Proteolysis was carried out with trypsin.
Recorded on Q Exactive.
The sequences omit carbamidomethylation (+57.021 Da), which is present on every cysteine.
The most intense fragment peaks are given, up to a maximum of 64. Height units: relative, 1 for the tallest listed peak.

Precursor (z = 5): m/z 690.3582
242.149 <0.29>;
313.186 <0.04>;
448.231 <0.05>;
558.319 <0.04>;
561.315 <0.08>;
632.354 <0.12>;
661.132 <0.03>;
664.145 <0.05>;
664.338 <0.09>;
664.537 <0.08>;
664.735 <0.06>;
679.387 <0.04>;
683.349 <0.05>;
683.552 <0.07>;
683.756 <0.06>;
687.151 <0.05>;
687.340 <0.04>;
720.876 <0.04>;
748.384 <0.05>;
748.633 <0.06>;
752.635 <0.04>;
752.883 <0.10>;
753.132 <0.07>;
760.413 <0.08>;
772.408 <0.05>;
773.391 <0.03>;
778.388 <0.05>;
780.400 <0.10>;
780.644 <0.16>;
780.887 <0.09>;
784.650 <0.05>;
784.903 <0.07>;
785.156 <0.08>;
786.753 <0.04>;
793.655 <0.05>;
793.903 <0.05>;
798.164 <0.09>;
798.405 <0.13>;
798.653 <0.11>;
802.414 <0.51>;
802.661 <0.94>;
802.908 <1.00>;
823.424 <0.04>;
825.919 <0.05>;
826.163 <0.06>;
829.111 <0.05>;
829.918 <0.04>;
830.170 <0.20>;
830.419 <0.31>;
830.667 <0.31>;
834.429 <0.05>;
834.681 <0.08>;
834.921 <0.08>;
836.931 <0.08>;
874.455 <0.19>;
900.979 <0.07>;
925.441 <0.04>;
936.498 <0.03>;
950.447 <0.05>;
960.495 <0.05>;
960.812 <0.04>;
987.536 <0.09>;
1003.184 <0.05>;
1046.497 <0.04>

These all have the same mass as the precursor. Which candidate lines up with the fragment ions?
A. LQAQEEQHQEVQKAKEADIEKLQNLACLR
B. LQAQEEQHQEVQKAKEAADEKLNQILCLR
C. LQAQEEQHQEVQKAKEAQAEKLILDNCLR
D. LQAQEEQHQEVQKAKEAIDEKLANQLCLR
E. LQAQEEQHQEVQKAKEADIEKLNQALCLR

E: LQAQEEQHQEVQKAKEADIEKLNQALCLR.

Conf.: very high
Labelled peaks: b2 at 242.15, b3 at 313.19, y3 at 448.23, y9^2 at 558.32, y4 at 561.32, y5 at 632.35, y11^2 at 679.39, y6 at 760.41, y13^2 at 772.41, b20^3 at 778.39, y14^2 at 836.93, y7 at 874.46, y15^2 at 900.98, y16^2 at 936.50, y8 at 987.54, y25^3 at 1003.18